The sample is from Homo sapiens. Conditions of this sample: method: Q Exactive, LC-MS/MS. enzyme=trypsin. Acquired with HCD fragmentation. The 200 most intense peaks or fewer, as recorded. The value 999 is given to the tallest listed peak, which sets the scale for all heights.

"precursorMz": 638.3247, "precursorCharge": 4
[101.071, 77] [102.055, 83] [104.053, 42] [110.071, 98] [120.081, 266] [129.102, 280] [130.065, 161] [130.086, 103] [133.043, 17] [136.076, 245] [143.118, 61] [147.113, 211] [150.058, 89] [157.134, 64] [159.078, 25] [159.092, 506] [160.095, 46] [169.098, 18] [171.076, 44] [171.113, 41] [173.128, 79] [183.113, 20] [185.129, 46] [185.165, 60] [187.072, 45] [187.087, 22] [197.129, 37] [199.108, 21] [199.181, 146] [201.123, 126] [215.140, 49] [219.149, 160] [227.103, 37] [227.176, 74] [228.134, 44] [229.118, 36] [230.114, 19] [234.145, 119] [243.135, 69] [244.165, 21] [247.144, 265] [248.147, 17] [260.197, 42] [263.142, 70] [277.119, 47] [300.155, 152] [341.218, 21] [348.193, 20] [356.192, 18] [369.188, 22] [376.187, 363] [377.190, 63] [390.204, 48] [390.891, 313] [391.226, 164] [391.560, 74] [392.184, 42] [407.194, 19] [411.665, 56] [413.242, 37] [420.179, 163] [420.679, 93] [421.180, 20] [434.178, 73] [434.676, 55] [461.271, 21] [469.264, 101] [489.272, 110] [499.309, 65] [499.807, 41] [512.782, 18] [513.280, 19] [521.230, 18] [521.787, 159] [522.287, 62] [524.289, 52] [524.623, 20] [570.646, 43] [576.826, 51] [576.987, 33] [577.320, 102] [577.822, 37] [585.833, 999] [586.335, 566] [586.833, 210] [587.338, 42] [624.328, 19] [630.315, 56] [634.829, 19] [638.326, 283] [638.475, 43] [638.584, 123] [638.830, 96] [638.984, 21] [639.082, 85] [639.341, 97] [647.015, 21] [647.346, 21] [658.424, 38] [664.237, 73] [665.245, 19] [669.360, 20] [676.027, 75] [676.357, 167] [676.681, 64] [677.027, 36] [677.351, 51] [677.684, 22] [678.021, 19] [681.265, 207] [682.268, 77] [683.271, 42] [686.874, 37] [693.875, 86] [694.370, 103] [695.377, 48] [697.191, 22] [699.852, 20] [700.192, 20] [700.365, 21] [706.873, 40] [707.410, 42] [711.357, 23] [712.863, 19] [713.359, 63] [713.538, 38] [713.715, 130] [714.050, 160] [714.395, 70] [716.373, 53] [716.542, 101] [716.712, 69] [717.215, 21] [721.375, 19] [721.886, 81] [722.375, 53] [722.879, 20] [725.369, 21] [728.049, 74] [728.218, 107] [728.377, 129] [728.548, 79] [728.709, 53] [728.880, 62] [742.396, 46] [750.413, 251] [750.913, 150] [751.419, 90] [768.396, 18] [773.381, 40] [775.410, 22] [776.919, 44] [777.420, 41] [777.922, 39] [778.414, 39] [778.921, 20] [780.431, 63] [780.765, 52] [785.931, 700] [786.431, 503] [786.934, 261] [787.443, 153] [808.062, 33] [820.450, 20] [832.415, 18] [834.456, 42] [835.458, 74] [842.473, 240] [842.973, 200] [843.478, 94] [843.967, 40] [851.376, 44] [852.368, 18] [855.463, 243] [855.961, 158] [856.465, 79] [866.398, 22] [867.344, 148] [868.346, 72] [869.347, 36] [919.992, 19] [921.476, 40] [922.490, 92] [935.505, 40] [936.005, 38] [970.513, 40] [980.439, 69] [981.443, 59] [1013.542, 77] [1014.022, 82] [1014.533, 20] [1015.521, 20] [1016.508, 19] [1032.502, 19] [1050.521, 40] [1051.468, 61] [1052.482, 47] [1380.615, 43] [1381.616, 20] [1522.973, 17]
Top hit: KYDNC[Carbamidomethyl]WLALTDPRDVARIESK (confident)
Calculated monoisotopic mass: 2549.2697 Da
Precursor error: +0.0 ppm
Intensity explained: 52%
Organism: Homo sapiens
Observed mass: 2549.270 Da
Assigned peaks:
| m/z | ion |
|---|---|
| 585.833 | y10²⁺ |
| 785.931 | y14²⁺ |
| 586.335 | y10²⁺+i |
| 159.092 | immonium W |
| 786.431 | y14²⁺+i |
| 390.891 | y10³⁺ |
| 638.326 | p⁴⁺ |
| 129.102 | y1-H2O |
| 786.934 | y14²⁺+2i |
| 750.413 | y13²⁺ |
| 136.076 | immonium Y |
| 842.473 | y15²⁺ |
| 147.113 | y1 |
| 586.833 | y10²⁺+2i |
| 681.265 | b5 |
| 842.973 | y15²⁺+i |
| 391.226 | y10³⁺+i |
| 750.913 | y13²⁺+i |
| 867.344 | b6 |
| 234.145 | y2 |
| 130.086 | y1-NH3 |
| 577.320 | y10-NH3²⁺ |
| 843.478 | y15²⁺+2i |
| 751.419 | y13²⁺+2i |
| 693.875 | y12²⁺ |
| 102.055 | immonium E |
| 682.268 | b5+i |
| 391.560 | y10³⁺+2i |
| 664.237 | b5-NH3 |
| 434.178 | b6²⁺ |
| 868.346 | b6+i |
| 980.439 | b7 |
| 243.135 | IE internal |
| 157.134 | LA-CO internal |
| 143.118 | VA-CO internal |
| 1051.468 | b8 |
| 981.443 | b7+i |
| 434.676 | b6²⁺+i |
| 524.289 | y14³⁺ |
| 576.826 | y10-H2O²⁺ |
| 677.351 | y17³⁺ |
| 215.140 | LT internal |
| 160.095 | immonium W+i |
| 185.129 | LA internal |
| 776.919 | y14-H2O²⁺ |
| 1380.615 | b11 |
| 587.338 | y10²⁺+3i |
| 683.271 | b5+2i |
| 777.420 | y14-H2O²⁺+i |
| 171.113 | VA internal |
| 935.505 | y16²⁺ |
| 777.922 | y14-H2O²⁺+2i |
| 936.005 | y16²⁺+i |
| 577.822 | y10-NH3²⁺+i |
| 197.129 | LT-H2O internal |
| 869.347 | b6+2i |
| 808.062 | y20³⁺ |
| 677.684 | y17³⁺+i |
| 866.398 | b14-NH3²⁺ |
| 369.188 | DPR internal |
| 524.623 | y14³⁺+i |
| 1015.521 | y17²⁺ |
| 1381.616 | b11+i |
| 634.829 | y11-NH3²⁺ |
| 678.021 | y17³⁺+2i |
| 665.245 | b5-NH3+i |
| 407.194 | b3 |
| 521.230 | b4 |
| 133.043 | immonium C(cam) |